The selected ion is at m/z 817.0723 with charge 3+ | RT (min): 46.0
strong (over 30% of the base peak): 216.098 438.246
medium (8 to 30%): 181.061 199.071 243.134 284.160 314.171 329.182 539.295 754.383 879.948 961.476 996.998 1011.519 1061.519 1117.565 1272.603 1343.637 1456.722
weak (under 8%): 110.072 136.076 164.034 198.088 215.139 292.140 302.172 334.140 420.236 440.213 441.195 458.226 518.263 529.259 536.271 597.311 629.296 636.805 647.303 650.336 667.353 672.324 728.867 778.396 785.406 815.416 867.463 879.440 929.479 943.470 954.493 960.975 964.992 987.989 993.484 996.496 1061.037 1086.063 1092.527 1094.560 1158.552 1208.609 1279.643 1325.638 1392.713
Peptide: SQLEAYSTLLANM(ox)GSLSQTPGHK - almost certain, 99%
Precursor mass error: -0.2 ppm
Bond coverage: 17 of 22
Neutral mass: 2448.195 Da
Residues the ladder does not order: S1-Q2, S7-T8, P20-K23
Fragment assignments: [(110.072, "imm H"), (136.076, "imm Y"), (198.088, "b2-H2O"), (199.071, "b2-NH3"), (215.139, "int TL"), (216.098, "b2"), (243.134, "int LE"), (284.160, "int STL-H2O"), (292.140, "int PGH"), (302.172, "int STL"), (314.171, "int LEA"), (329.182, "b3"), (420.236, "y4-H2O"), (438.246, "y4"), (440.213, "b4-H2O"), (441.195, "b4-NH3"), (458.226, "b4"), (529.259, "b5"), (539.295, "y5"), (636.805, "y12(2+)"), (650.336, "y6-NH3"), (667.353, "y6"), (672.324, "y13(2+)"), (728.867, "y14(2+)"), (754.383, "y7"), (785.406, "y15(2+)"), (867.463, "y8"), (879.440, "y17(2+)"), (879.948, "y17(2+) M+1"), (954.493, "y9"), (960.975, "y18(2+)"), (961.476, "y18(2+) M+1"), (987.989, "y19-NH3(2+)"), (993.484, "b9"), (996.496, "y19(2+)"), (996.998, "y19(2+) M+1"), (1011.519, "y10"), (1094.560, "y11-CH4SO"), (1117.565, "y21(2+)"), (1158.552, "y11"), (1208.609, "y12-CH4SO"), (1272.603, "y12"), (1279.643, "y13-CH4SO"), (1325.638, "y13-H2O"), (1343.637, "y13"), (1456.722, "y14")]

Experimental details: Species of origin: Homo sapiens. Peptides were generated by digestion with trypsin. Precursors were fragmented using HCD.